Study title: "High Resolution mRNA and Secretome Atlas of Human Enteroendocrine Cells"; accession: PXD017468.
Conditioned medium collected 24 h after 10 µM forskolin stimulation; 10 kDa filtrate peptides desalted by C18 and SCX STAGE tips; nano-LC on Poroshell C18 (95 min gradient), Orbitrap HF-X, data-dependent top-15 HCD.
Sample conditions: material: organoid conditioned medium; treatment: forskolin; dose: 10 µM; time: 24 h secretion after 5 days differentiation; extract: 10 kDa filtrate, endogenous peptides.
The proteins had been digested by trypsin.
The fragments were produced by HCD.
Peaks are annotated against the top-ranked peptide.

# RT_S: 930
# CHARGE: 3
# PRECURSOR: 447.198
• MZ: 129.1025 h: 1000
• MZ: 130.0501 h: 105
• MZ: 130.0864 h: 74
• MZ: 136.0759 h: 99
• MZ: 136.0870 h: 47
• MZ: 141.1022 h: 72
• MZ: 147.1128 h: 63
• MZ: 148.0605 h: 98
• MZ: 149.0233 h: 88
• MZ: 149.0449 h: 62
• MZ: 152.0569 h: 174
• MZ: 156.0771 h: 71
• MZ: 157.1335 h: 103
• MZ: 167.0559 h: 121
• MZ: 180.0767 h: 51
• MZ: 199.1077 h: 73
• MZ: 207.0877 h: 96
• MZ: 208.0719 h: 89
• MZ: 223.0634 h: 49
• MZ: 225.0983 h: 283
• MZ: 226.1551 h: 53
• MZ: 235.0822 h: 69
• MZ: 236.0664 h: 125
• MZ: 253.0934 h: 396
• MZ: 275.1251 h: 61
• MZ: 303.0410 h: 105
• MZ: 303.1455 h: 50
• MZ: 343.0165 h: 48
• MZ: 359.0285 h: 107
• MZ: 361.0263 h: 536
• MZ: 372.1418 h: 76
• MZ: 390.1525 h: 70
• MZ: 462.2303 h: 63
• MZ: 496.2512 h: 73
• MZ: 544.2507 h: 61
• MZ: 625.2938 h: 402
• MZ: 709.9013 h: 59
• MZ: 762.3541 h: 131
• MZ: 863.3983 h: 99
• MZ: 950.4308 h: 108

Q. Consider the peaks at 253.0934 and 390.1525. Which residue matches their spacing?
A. The peaks are 137.0591 apart, matching histidine (H) with residue mass 137.0589.

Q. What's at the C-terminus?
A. That is glutamate (E).

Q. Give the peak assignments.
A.
mz,ion
148.0605,y1 +E
462.2303,y4 +RAS
625.2938,y5 +Y
762.3541,y6 +H
863.3983,y7 +T
950.4308,y8 +S
544.2507,y9 2+ +H
253.0934,b2 +DH
390.1525,b3 +H
130.0501,y1-H2O
235.0822,b2-H2O
372.1418,b3-H2O
225.0983,a2
136.0759,immonium Y

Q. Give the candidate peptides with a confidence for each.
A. DHHSTHYRASE (99%)

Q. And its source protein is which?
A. Secretogranin-1 (CHGB, P05060), residues 326 to 336.

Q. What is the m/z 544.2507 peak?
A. That peak, m/z 544.2507, is y9 2+: the last 9 residues (HSTHYRASE), charge 2+.

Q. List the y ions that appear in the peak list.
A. y1, y4, y5, y6, y7, y8 and y9.